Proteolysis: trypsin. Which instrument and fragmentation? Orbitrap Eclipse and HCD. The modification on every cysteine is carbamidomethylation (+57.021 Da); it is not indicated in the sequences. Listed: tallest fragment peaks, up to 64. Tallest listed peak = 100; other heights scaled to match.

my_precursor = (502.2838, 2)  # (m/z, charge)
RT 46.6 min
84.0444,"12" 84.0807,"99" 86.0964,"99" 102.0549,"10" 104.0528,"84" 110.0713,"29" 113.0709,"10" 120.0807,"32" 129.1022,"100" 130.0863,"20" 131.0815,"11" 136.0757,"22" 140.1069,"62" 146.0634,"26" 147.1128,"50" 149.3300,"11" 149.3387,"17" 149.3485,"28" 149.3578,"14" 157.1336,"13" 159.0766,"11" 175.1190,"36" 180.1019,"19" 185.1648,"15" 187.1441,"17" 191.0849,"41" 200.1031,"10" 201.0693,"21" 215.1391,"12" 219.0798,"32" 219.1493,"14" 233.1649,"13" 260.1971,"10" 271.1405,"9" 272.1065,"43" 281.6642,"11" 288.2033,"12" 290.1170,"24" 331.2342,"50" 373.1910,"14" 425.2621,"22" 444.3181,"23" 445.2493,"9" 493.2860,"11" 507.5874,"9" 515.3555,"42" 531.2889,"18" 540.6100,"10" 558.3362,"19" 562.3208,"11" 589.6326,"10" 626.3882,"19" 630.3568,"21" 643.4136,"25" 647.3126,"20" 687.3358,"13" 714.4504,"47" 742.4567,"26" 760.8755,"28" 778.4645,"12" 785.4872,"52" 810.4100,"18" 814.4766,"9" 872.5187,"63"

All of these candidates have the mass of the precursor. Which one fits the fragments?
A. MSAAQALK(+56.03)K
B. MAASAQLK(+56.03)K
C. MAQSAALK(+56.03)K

Option A. b and y ions that find a matching peak: 10 for A, 5 for B and 5 for C.

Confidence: fairly high
Fragment ions:
147.11  y1
331.23  y2
444.32  y3
515.36  y4
643.41  y5
714.45  y6
785.49  y7
872.52  y8
219.08  b2
290.12  b3
129.10  y1-H2O
130.09  y1-NH3
626.39  y5-NH3
201.07  b2-H2O
272.11  b3-H2O
191.08  a2
131.08  internal-SA-CO
159.08  internal-SA
200.10  internal-AQ
271.14  internal-AAQ
84.04  Imm-Q-NH3
84.08  Imm-K-NH3
86.10  Imm-L/I
104.05  Imm-M